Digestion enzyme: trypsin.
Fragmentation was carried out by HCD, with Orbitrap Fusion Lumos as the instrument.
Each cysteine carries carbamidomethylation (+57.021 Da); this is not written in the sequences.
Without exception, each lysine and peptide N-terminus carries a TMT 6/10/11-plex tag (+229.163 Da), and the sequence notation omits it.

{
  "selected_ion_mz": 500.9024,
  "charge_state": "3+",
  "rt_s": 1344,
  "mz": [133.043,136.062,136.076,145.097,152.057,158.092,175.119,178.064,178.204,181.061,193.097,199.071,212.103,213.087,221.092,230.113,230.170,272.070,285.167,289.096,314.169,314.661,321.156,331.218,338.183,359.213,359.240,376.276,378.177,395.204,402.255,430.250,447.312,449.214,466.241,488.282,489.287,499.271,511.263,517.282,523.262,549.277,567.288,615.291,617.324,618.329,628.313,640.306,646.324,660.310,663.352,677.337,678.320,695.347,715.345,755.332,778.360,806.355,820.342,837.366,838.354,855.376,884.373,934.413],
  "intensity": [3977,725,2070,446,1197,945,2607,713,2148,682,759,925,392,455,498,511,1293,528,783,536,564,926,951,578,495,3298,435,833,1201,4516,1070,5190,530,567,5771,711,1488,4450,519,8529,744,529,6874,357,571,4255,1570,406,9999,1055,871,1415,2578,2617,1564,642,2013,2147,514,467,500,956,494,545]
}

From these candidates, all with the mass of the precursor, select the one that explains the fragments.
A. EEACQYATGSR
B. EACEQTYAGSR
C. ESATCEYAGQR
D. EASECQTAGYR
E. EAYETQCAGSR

D, EASECQTAGYR.

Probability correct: 99%
Fragment ions: b4 646.324, b3 517.282, y5 567.288, y4 466.241, b2 430.250, y3 395.204, b3-H2O 499.271, a4 618.329, imm C(cam) 133.043, b1 359.213, y6 695.347, y1 175.119, y6-NH3 678.320, b5 806.355, imm Y 136.076, a5 778.360, b4-H2O 628.313, a3 489.287, y6-H2O 677.337, intact tag 230.170, y3-NH3 378.177, a2 402.255, y7 855.376, y2-NH3 321.156, y1-NH3 158.092, GY-CO internal 193.097, a1 331.218, y4-NH3 449.214, b6 934.413, CQ internal 289.096, y5-H2O 549.277, QT internal 230.113, y7-NH3 838.354, GY internal 221.092, y2 338.183, y7-H2O 837.366, QT-H2O internal 212.103